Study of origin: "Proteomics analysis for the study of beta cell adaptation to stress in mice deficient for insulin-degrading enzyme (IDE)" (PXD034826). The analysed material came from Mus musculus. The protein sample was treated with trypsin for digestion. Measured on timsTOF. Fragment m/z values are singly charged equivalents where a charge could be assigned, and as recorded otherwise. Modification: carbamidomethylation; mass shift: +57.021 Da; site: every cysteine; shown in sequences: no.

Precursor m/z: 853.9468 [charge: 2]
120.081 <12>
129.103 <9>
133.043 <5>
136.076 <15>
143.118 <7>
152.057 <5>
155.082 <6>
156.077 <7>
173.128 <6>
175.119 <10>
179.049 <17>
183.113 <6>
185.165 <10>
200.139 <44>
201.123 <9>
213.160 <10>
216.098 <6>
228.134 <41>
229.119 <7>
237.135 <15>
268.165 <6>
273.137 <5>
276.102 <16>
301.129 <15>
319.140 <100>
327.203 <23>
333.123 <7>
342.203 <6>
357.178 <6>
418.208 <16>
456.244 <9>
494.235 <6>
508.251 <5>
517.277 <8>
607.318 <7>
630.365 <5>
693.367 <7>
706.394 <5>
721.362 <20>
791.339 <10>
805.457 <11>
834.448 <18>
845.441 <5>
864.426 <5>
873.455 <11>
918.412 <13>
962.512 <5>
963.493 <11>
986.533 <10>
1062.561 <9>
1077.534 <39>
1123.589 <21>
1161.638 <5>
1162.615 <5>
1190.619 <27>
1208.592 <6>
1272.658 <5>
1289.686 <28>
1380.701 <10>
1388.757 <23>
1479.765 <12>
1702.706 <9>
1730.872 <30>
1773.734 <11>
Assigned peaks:
y2 +HY: 319.140
y3 +V: 418.208
y4 +V: 517.277
y5 +I: 630.365
y7 +QD: 873.455
y8 +I: 986.533
y9 +H: 1123.589
y11 +EQ: 1380.701
y12 +V: 1479.765
b2 +NL: 228.134
b3 +V: 327.203
b4 +E: 456.244
b6 +QH: 721.362
b7 +I: 834.448
b8 +Q: 962.512
b9 +D: 1077.534
b10 +I: 1190.619
b11 +V: 1289.686
b12 +V: 1388.757
y2-H2O: 301.129
b11-NH3: 1272.658
a2: 200.139
a6: 693.367
a10: 1162.615
precursor-NH3(2+): 845.441
LV-CO internal: 185.165
VE-CO internal: 201.123
LV internal: 213.160
VE internal: 229.119
VH internal: 237.135
LVE internal: 342.203
VEQ internal: 357.178
VEQH internal: 494.235
EQHI internal: 508.251
imm(Y): 136.076
Candidate peptides: {"NLVEQHIQDIVVHY": "99%"}
Modifications: none; Chemical formula: C77H119N21O23; Share of listed intensity explained: 70%; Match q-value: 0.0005; Protein match: Dolichyl-diphosphooligosaccharide--protein glycosyltransferase subunit 1 (Rpn1, Q91YQ5); Taxon: Mus musculus; Neutral mass: 1705.879 Da